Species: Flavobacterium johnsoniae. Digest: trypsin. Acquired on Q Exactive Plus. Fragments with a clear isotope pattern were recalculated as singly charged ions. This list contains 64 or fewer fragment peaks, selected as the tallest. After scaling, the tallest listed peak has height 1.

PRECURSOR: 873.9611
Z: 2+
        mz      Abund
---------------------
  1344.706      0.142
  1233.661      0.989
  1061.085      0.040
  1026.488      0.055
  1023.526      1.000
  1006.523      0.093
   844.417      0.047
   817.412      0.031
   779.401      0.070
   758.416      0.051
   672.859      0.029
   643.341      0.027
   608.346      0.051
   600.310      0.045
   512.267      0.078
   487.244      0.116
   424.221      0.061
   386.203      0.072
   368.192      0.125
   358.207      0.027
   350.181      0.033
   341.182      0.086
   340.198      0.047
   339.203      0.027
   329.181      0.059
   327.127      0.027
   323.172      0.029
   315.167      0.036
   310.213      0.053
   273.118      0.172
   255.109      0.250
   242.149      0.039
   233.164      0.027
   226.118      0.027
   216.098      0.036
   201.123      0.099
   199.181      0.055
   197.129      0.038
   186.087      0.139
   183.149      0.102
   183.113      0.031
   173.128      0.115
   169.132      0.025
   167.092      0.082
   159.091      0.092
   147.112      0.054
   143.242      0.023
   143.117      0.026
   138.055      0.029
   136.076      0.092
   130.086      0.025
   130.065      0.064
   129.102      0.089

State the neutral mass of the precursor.
1745.908 Da = 2 × (m/z − 1.00728).

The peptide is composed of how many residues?
Its length is 16 residues.

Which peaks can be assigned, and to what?
147.112  y(1) +K
424.221  y(3) +NY
608.346  y(5) +AI
779.401  y(7) +GN
1023.526  y(9) +PF
512.267  y(9)^2
1233.661  y(11) +PI
186.087  b(2) +AN
273.118  b(3) +S
386.203  b(4) +L
129.102  y(1)-H2O
130.086  y(1)-NH3
1344.706  y(12)-NH3
672.859  y(12)-NH3^2
255.109  b(3)-H2O
368.192  b(4)-H2O
358.207  a(4)
173.128  internal-SL-CO
183.113  internal-SL-H2O
201.123  internal-SL
226.118  internal-QP
242.149  internal-LQ
315.167  internal-NSL
329.181  internal-SLQ
339.203  internal-LQP
600.310  internal-PFGNAI
136.076  immonium Y

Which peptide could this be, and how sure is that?
ANSLQPIPFGNAINYK (almost certain, 99%)

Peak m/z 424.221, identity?
m/z: 424.221 | Ion: y(3) | Description: the last 3 residues (NYK), charge 1+

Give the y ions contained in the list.
y1, y3, y5, y7, y9 and y11.

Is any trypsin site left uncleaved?
The peptide contains none.

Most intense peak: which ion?
That's y(9) at m/z 1023.526, in other words the last 9 residues (PFGNAINYK), charge 1+.